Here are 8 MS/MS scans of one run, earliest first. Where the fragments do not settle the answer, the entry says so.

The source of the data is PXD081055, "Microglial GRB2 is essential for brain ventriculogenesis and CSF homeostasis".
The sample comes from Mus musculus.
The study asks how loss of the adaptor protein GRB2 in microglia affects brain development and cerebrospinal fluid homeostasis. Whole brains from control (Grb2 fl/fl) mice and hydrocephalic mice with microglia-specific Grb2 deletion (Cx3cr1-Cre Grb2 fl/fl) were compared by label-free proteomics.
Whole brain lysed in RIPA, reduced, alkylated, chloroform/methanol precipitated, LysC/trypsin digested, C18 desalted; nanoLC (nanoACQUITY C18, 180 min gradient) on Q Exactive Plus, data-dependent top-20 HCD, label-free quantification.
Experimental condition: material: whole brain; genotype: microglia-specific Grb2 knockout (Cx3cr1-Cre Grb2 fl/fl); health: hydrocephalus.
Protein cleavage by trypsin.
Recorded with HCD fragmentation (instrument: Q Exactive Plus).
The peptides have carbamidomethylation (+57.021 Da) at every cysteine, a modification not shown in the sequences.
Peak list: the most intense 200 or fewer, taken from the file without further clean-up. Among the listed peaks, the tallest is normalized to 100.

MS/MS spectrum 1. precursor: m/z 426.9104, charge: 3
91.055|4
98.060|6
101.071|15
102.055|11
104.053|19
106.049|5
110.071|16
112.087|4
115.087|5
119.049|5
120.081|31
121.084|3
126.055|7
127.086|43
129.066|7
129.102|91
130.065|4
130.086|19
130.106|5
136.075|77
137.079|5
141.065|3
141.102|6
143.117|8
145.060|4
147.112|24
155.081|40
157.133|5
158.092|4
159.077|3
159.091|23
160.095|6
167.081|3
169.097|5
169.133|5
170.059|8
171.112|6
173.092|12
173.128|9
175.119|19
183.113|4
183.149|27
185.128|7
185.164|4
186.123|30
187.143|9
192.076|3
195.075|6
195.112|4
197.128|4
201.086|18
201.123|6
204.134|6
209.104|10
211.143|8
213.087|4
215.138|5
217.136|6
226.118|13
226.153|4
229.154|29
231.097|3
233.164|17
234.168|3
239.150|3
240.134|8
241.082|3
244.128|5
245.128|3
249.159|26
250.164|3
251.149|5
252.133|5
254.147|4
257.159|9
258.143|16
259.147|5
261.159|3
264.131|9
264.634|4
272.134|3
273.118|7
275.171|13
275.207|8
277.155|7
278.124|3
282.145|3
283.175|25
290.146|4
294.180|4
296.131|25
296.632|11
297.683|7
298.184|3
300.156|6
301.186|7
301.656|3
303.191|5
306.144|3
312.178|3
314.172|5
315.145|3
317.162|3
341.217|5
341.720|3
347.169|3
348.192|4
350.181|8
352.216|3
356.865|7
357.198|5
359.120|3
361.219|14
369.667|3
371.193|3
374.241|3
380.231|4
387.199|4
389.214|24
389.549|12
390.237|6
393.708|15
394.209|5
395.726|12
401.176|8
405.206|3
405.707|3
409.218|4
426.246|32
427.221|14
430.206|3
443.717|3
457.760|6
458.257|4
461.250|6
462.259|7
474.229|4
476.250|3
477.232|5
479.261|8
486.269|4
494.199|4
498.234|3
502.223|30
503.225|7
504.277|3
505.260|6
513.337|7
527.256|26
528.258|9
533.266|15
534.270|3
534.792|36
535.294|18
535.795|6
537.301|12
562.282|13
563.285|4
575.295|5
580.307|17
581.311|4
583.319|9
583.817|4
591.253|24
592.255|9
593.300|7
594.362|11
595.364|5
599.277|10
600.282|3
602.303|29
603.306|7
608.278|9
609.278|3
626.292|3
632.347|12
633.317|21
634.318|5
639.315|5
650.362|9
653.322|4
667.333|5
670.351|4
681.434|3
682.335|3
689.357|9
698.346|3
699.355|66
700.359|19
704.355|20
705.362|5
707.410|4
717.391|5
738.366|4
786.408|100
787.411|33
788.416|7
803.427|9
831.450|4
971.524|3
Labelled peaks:
* 175.119 = y1
* 361.219 = y3
* 476.250 = y4
* 533.266 = y5
* 689.357 = y7
* 786.408 = y8
* 393.708 = y8^2+
* 457.760 = y9^2+
* 971.524 = y10
* 486.269 = y10^2+
* 534.792 = y11^2+
* 356.865 = y11^3+
* 583.319 = y12^2+
* 389.214 = y12^3+
* 211.143 = b2
* 158.092 = y1-17
* 183.149 = a2
* 112.087 = Imm-R-17
* 357.198 = y11^3+ 13C
* 389.549 = y12^3+ 13C
* 394.209 = y8^2+ 13C
* 458.257 = y9^2+ 13C
* 534.270 = y5 13C
* 535.294 = y11^2+ 13C
* 535.795 = y11^2+ 13C2
* 583.817 = y12^2+ 13C
* 787.411 = y8 13C
* 788.416 = y8 13C2
Suggested sequence: LPPGKPGVGDVSR, 99%
Precursor error: +0.1 ppm | Explained intensity: 19% | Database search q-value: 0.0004 | Measured neutral mass: 1277.709 Da

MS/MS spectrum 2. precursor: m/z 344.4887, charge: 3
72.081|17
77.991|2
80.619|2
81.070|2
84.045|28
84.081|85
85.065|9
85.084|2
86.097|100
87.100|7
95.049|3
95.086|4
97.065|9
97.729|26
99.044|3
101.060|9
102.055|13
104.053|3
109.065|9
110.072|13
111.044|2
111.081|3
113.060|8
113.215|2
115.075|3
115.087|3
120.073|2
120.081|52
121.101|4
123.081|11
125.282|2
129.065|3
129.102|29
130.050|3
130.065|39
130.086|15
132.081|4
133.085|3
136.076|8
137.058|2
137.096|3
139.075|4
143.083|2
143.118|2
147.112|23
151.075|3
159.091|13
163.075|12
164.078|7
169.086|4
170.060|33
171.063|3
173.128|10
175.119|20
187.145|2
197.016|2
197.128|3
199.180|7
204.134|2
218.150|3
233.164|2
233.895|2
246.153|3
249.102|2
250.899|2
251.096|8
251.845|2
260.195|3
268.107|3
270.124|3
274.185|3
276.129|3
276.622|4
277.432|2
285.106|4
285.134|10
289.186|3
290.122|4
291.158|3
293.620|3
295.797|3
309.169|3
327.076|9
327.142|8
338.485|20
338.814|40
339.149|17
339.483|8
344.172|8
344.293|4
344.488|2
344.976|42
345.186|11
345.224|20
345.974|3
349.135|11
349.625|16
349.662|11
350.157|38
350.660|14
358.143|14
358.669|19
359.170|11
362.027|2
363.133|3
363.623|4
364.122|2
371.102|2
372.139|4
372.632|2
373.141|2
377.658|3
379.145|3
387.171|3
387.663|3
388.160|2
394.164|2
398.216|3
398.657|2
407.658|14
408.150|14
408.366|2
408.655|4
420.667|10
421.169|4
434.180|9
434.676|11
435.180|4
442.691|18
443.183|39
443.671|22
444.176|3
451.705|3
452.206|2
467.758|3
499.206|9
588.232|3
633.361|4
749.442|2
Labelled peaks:
* 147.112 = y1
* 218.150 = y2
* 289.186 = y3
* 285.134 = y5^2+
* 358.669 = y6^2+
* 451.705 = y7^2+
* 129.102 = y1-18
* 130.086 = y1-17
* 276.129 = y5-18^2+
* 276.622 = y5-17^2+
* 349.662 = y6-18^2+
* 350.157 = y6-17^2+
* 102.055 = a1
* 338.485 = p-18^3+
* 338.814 = p-17^3+
* 344.488 = p^3+
* 84.045 = Imm-E-18
* 84.081 = Imm-K-17
* 86.097 = Imm-L/I
* 120.081 = Imm-F
* 159.091 = Imm-W
* 85.084 = Imm-K-17 13C
* 87.100 = Imm-L/I 13C
* 339.149 = p-17^3+ 13C
* 339.483 = p-17^3+ 13C2
* 350.660 = y6-17^2+ 13C
* 359.170 = y6^2+ 13C
* 452.206 = y7^2+ 13C
Suggested sequence: EWFLEAAK and a calcium ion in place of two protons (+37.947 Da), position not fixed by the fragments, 30%
Measured neutral mass: 1030.444 Da

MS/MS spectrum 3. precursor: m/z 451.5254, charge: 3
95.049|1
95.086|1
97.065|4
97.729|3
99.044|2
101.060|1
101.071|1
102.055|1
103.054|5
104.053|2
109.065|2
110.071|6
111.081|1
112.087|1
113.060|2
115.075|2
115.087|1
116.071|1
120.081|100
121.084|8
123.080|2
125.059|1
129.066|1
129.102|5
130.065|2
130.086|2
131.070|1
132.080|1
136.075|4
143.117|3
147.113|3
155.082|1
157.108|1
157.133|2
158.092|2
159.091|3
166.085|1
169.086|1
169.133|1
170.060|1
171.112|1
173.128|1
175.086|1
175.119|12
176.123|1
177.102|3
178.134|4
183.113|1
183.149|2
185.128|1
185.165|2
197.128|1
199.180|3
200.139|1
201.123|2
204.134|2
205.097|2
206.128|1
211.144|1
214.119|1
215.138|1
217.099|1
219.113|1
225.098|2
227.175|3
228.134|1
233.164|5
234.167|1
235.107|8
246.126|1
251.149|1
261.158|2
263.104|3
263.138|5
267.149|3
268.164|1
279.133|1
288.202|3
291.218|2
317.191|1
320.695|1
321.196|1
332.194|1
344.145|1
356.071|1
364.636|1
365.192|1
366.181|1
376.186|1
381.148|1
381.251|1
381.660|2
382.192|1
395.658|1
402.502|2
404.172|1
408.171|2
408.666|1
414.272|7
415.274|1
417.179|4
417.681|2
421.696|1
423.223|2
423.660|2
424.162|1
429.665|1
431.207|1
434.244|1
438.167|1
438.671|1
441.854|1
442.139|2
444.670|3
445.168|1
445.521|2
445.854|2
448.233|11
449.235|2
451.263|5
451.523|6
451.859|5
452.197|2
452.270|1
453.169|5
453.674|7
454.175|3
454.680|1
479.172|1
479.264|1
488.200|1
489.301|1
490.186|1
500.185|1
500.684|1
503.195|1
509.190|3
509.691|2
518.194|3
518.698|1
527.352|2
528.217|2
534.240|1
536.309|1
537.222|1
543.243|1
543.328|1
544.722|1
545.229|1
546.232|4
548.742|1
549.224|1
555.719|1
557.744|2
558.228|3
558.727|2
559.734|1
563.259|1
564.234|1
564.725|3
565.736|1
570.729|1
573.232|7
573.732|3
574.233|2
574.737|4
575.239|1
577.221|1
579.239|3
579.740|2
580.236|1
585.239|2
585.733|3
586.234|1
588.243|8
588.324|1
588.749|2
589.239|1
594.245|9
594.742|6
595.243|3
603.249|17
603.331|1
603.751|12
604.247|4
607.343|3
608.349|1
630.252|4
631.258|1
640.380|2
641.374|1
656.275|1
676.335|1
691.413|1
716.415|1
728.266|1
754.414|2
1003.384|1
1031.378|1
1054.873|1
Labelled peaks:
* 175.119 = y1
* 288.202 = y2
* 448.233 = y3
* 563.259 = y4
* 518.194 = y8^2+
* 574.737 = y9^2+
* 603.249 = y10^2+
* 402.502 = y10^3+
* 205.097 = b2
* 157.108 = y1-18
* 158.092 = y1-17
* 431.207 = y3-17
* 546.232 = y4-17
* 509.190 = y8-18^2+
* 565.736 = y9-18^2+
* 594.245 = y10-18^2+
* 177.102 = a2
* 445.521 = p-18^3+
* 451.523 = p^3+
* 143.117 = int. GI-28
* 171.112 = int. GI
* 219.113 = int. AF
* 235.107 = int. FS
* 112.087 = Imm-R-17
* 120.081 = Imm-F
* 121.084 = Imm-F 13C
* 176.123 = y1 13C
* 445.854 = p-18^3+ 13C
* 449.235 = y3 13C
* 451.859 = p^3+ 13C
* 452.197 = p^3+ 13C2
* 509.691 = y8-18^2+ 13C
* 518.698 = y8^2+ 13C
* 575.239 = y9^2+ 13C
* 594.742 = y10-18^2+ 13C
* 595.243 = y10-18^2+ 13C2
* 603.751 = y10^2+ 13C
* 604.247 = y10^2+ 13C2
Suggested sequence: FGIEAFSDCLR plus a calcium ion in place of two protons (+37.947 Da), site not determined, 90%
Measured neutral mass: 1351.554 Da

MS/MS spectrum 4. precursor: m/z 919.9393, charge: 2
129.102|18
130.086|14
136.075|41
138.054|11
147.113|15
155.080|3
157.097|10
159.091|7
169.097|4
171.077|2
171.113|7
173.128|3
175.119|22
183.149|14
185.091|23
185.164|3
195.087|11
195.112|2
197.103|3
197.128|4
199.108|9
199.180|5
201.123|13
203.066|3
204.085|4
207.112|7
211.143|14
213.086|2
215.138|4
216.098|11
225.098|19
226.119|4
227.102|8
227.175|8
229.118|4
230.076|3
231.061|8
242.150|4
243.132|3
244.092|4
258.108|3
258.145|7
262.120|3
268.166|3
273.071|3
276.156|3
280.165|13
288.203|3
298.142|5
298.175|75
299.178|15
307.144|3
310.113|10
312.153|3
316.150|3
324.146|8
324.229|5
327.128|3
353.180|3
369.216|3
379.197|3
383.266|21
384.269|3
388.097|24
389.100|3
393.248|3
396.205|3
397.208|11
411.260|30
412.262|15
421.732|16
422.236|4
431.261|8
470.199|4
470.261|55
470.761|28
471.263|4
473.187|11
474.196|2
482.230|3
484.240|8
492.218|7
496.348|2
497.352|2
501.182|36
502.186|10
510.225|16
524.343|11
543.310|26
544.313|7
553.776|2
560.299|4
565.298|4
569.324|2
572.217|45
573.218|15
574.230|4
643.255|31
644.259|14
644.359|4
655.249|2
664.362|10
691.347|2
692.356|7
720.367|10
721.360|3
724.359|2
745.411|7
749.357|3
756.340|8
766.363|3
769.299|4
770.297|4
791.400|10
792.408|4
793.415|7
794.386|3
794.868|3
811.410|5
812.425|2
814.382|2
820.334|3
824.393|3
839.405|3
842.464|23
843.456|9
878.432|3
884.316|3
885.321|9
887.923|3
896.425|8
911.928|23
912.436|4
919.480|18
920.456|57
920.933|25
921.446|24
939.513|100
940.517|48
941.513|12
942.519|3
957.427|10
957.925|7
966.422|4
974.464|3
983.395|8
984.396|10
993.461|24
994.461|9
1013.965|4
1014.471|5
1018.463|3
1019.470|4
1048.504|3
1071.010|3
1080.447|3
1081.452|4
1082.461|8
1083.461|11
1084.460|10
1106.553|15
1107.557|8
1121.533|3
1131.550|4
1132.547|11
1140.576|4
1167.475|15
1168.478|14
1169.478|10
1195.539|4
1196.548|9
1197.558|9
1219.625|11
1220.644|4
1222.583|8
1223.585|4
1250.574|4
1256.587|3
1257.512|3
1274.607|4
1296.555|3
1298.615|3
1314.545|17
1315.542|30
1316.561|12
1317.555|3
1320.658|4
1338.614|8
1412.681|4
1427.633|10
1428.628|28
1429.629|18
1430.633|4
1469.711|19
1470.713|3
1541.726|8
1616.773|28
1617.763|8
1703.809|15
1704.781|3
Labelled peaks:
* 147.113 = y1
* 431.261 = y4
* 560.299 = y5
* 691.347 = y6
* 1080.447 = y9
* 1167.475 = y10
* 1314.545 = y11
* 1427.633 = y12
* 185.091 = b2
* 298.175 = b3
* 411.260 = b4
* 524.343 = b5
* 129.102 = y1-18
* 130.086 = y1-17
* 280.165 = b3-18
* 393.248 = b4-18
* 157.097 = a2
* 383.266 = a4
* 496.348 = a5
* 299.178 = b3 13C
* 384.269 = a4 13C
* 412.262 = b4 13C
* 692.356 = y6 13C
* 1081.452 = y9 13C
* 1168.478 = y10 13C
* 1169.478 = y10 13C2
* 1315.542 = y11 13C
* 1428.628 = y12 13C
* 1429.629 = y12 13C2
* 1430.633 = y12 13C3
Suggested sequence: SPLIIFSDCNMENAVK picked at isotope +1, 80%
Measured neutral mass: 1837.864 Da (M+1 peak)

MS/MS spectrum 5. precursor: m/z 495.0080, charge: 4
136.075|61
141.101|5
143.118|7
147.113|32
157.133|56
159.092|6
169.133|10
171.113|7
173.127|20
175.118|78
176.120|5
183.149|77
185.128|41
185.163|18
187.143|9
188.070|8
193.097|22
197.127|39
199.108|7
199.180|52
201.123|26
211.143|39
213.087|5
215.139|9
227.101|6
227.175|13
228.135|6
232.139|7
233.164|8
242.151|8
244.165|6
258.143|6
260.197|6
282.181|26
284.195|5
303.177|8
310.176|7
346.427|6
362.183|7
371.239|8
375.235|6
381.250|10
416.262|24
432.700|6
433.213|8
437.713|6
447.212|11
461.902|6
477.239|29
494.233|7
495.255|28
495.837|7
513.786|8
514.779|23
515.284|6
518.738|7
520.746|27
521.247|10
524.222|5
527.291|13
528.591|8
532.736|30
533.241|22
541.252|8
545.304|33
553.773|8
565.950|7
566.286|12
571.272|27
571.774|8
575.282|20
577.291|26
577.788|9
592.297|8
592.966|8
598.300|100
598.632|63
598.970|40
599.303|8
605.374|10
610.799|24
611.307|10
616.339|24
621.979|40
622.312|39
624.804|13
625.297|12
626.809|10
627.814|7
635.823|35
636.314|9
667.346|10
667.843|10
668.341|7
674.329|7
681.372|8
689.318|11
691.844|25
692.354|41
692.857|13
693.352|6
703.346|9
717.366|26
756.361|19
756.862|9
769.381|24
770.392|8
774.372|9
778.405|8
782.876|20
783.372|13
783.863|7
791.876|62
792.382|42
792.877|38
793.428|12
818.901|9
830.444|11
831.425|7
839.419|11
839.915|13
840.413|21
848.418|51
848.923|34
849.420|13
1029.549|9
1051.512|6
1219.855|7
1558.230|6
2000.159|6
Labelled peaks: none made
Suggested sequence: no confident match
Measured neutral mass: 1976.003 Da

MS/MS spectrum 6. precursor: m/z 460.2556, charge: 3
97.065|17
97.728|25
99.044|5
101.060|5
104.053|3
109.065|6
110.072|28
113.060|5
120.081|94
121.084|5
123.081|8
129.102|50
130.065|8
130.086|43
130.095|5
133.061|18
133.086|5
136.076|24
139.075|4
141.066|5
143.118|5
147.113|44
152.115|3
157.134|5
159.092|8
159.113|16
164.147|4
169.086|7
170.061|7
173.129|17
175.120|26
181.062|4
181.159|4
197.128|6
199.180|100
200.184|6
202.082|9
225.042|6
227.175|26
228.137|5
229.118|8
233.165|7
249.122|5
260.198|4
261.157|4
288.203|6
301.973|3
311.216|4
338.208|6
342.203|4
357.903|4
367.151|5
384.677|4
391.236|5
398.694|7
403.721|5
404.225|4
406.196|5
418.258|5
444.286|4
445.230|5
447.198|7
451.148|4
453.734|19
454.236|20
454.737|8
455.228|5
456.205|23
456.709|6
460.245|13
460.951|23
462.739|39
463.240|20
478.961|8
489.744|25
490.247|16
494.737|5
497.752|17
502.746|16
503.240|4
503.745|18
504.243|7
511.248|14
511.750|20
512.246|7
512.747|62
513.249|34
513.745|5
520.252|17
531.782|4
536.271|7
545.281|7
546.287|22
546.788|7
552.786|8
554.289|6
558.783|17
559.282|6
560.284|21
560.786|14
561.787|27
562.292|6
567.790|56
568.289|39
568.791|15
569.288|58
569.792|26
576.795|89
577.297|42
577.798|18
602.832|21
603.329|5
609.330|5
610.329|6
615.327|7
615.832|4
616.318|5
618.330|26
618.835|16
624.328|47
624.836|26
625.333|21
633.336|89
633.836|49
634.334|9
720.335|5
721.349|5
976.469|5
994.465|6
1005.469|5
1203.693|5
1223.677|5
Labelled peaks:
* 147.113 = y1
* 260.198 = y2
* 444.286 = y4
* 406.196 = y7^2+
* 462.739 = y8^2+
* 520.252 = y9^2+
* 576.795 = y10^2+
* 633.336 = y11^2+
* 227.175 = b2
* 129.102 = y1-18
* 130.086 = y1-17
* 453.734 = y8-18^2+
* 511.248 = y9-18^2+
* 567.790 = y10-18^2+
* 624.328 = y11-18^2+
* 199.180 = a2
* 342.203 = int. ILD
* 200.184 = a2 13C
* 454.236 = y8-18^2+ 13C
* 454.737 = y8-18^2+ 13C2
* 463.240 = y8^2+ 13C
* 568.289 = y10-18^2+ 13C
* 568.791 = y10-18^2+ 13C2
* 577.297 = y10^2+ 13C
* 577.798 = y10^2+ 13C2
* 624.836 = y11-18^2+ 13C
* 625.333 = y11-18^2+ 13C2
* 633.836 = y11^2+ 13C
* 634.334 = y11^2+ 13C2
Suggested sequence: IILDLISESPIK + a calcium ion in place of two protons (+37.947 Da) (site open), 90%
Measured neutral mass: 1377.745 Da

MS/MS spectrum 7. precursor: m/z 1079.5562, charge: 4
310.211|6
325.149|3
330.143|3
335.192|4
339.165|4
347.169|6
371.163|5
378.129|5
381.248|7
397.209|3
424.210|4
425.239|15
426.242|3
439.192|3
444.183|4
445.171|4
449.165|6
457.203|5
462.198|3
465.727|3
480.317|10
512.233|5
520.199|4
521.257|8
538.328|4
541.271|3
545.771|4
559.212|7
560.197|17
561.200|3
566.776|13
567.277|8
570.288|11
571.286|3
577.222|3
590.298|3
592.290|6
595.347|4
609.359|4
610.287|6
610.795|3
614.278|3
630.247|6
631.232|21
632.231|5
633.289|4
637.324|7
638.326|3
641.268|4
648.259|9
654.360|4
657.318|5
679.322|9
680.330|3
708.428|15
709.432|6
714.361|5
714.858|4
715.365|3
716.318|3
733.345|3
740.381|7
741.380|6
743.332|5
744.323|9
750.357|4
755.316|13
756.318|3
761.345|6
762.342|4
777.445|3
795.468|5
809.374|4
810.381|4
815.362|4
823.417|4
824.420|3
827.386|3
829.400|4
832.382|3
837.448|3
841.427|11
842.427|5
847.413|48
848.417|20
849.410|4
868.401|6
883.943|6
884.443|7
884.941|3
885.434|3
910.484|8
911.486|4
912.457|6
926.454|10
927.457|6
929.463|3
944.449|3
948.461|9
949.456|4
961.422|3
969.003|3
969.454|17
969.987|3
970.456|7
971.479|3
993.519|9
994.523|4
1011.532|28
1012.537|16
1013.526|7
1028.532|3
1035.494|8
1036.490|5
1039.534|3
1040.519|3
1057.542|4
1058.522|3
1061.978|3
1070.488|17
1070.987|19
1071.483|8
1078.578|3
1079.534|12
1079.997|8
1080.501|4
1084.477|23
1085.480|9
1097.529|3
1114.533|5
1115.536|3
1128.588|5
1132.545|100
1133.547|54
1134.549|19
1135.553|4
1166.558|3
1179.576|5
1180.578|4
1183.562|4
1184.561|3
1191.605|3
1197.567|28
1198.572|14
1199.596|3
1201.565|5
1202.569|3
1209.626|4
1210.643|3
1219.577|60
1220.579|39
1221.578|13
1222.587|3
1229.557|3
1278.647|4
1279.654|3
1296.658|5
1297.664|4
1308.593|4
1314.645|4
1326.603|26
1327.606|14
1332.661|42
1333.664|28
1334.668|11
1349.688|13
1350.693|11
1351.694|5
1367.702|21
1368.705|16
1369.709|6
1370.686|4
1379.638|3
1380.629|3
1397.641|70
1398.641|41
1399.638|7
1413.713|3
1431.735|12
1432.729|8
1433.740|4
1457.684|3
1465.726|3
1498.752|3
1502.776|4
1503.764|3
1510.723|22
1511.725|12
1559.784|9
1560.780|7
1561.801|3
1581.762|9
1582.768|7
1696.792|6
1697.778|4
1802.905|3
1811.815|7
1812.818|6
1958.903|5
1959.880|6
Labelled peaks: none made
Suggested sequence: no reliable match
Measured neutral mass: 4314.196 Da

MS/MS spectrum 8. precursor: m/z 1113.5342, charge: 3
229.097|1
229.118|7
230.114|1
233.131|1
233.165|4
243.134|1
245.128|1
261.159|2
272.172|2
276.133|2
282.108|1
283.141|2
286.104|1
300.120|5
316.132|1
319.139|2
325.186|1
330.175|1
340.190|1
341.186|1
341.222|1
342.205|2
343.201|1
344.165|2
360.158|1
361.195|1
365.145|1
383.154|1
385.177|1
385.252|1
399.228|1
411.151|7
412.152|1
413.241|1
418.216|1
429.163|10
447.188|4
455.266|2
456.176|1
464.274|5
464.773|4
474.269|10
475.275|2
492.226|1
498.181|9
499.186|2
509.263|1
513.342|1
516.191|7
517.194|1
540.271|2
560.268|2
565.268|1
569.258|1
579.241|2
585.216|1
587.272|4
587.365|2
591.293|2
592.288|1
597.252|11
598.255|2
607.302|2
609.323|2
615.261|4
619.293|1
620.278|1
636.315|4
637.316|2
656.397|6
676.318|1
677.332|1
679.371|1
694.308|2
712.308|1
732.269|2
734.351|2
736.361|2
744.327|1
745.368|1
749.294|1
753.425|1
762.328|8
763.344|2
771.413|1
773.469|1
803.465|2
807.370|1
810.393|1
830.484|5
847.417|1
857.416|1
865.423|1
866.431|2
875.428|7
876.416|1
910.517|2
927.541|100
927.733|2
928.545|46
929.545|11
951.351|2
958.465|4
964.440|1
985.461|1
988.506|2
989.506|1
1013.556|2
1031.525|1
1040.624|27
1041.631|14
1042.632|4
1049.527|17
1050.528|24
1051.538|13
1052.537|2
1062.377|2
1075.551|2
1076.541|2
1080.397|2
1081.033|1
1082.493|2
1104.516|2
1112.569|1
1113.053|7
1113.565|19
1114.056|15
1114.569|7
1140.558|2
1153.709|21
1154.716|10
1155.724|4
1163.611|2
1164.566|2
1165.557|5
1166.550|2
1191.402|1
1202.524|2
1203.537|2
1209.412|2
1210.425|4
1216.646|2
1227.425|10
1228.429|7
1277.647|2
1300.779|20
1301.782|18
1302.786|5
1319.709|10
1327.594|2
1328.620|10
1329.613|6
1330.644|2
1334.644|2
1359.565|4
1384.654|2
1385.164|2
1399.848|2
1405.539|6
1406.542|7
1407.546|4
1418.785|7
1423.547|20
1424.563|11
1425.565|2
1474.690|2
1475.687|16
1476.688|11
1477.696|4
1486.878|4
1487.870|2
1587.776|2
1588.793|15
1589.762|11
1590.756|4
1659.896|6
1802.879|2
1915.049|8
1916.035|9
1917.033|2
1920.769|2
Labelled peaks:
* 361.195 = y2
* 587.365 = y4
* 773.469 = y6
* 830.484 = y7
* 927.541 = y8
* 464.274 = y8^2+
* 1040.624 = y9
* 1153.709 = y10
* 1300.779 = y11
* 1399.848 = y12
* 1486.878 = y13
* 1915.049 = y17
* 230.114 = b2
* 749.294 = b7
* 951.351 = b9
* 1080.397 = b10
* 1227.425 = b11
* 1423.547 = b13
* 910.517 = y8-17
* 455.266 = y8-18^2+
* 300.120 = b3-17
* 732.269 = b7-17
* 1062.377 = b10-18
* 1209.412 = b11-18
* 1405.539 = b13-18
* 233.165 = int. FI-28
* 261.159 = int. FI
* 344.165 = int. M[+15.9949]PV
* 429.163 = int. PDSE
* 516.191 = int. PDSES
* 615.261 = int. PDSESV
* 464.773 = y8^2+ 13C
* 517.194 = int. PDSES 13C
* 928.545 = y8 13C
* 929.545 = y8 13C2
* 1041.631 = y9 13C
* 1042.632 = y9 13C2
* 1154.716 = y10 13C
* 1155.724 = y10 13C2
* 1210.425 = b11-18 13C
* 1228.429 = b11 13C
* 1301.782 = y11 13C
* 1302.786 = y11 13C2
* 1406.542 = b13-18 13C
* 1407.546 = b13-18 13C2
* 1487.870 = y13 13C
Suggested sequence: QTSSSEESDEM[+15.9949]PVPDSESVFIIPGSVLLWR picked at isotope +1, 90%
Explained intensity: 48% | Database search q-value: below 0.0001 | Measured neutral mass: 3337.581 Da (M+1 peak)